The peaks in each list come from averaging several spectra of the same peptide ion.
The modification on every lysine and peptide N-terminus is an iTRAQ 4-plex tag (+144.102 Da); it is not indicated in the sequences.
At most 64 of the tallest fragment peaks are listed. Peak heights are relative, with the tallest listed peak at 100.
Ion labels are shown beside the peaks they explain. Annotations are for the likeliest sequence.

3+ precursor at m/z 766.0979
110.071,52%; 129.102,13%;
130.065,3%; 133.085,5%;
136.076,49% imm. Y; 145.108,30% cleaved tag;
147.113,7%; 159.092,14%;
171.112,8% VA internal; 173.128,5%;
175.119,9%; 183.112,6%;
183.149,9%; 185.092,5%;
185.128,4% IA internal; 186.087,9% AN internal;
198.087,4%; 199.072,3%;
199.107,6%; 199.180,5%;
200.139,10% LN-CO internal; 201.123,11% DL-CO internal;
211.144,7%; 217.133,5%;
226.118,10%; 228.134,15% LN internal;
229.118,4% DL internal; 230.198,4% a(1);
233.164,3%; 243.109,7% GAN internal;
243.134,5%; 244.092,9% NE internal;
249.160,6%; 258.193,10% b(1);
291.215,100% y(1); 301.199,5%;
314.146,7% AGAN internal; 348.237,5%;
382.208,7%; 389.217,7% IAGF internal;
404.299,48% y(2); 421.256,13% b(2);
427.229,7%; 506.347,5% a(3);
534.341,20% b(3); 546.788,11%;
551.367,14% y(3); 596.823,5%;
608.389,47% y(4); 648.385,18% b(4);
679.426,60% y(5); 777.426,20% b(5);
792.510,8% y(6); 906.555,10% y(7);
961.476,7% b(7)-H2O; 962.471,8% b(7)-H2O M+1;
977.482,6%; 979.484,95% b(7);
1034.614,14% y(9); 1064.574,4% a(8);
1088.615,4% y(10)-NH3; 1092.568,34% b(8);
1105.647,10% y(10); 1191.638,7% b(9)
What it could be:
1. IYLNESDLVAGANIAGFLK [99%]
Mods: only the fixed ones; Monoisotopic mass: 2295.2718 Da; Explained intensity: 76%; Order not fixed by the main ion series: S6-D7, G11-A12

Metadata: Sample from Plasmodium falciparum. Which fragmentation method? HCD.